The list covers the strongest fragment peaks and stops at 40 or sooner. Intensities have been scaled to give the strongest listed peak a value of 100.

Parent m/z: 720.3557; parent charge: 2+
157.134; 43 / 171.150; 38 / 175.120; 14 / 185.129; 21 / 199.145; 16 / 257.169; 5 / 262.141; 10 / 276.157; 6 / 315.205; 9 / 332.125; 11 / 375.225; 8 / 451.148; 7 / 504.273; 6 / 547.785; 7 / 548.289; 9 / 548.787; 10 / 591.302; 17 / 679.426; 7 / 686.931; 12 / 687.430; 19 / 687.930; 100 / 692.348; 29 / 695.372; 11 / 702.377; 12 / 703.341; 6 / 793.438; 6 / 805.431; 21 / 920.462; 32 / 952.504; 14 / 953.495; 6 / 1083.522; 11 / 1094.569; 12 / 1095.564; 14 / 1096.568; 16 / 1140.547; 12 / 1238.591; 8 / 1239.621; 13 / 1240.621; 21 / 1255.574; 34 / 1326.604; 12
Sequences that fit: {"LADGYDLTSELDK": "fairly confident, 90%"}
Mass error: +9.8 ppm; Explained intensity: 39%; Backbone bonds with an ion: 11 of 12; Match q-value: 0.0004; From protein: Serpin-2 (692573, Q9NGS0); Location: 244-256; Order not fixed by the main ion series: D12-K13
Fragment matches: 157.13 is a_2; 1255.57 is y_11; 920.46 is y_8; 692.35 is y_6; 185.13 is b_2; 805.43 is y_7; 591.30 is y_5; 1140.55 is y_10; 1326.60 is y_12; 1083.52 is y_9; 262.14 is y_2; 375.23 is y_3; 451.15 is DGYD internal; 504.27 is y_4

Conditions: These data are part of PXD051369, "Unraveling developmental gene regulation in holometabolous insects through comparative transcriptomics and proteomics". Biological source: Bombyx mori. Experimental condition: material: whole animal; time: pupa, day 3 post-pupation; stage: pupa. For digestion, trypsin was used. Recorded with HCD fragmentation (instrument: Orbitrap Exploris 480).